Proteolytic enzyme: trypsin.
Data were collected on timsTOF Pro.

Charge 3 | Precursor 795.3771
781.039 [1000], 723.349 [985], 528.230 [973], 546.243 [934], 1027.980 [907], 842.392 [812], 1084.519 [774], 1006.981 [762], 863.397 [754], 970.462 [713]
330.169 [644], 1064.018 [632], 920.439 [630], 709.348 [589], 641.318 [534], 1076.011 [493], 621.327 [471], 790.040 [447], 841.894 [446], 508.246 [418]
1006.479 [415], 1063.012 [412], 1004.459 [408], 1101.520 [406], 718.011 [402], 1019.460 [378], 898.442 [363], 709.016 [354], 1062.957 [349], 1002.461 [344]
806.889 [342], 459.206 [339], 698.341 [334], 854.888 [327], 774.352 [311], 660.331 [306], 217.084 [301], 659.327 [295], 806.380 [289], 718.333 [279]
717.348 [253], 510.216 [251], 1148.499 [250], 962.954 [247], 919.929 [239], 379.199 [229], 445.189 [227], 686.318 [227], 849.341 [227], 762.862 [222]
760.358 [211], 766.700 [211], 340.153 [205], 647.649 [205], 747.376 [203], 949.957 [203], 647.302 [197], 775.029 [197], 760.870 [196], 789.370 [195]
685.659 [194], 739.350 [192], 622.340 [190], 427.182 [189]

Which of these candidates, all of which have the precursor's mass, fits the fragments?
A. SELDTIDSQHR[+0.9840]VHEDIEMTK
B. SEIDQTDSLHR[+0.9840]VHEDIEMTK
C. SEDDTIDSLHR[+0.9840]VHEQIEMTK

A, SELDTIDSQHR[+0.9840]VHEDIEMTK. Count of matched b and y ions: 18 for A, 13 for B and 5 for C.

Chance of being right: 0.90
Marked peaks:
b2	217.084
b3	330.169
y3	379.199
b4-H2O	427.182
b4	445.189
internal ELDT	459.206
y4	508.246
b5-H2O	528.230
b5	546.243
y5	621.327
b6-H2O	641.318
b6	659.327
y11++	698.341
y6-H2O	718.333
y18+++	723.349
b13++	760.358
b7	774.352
precursor-H2O+++	789.370
y14-NH3++	854.888
y14++	863.397
y15++	919.929
y16++	970.462
y8	1002.461
y17-NH3++	1019.460
y17++	1027.980
y18-NH3++	1076.011
y18++	1084.519
y9	1101.520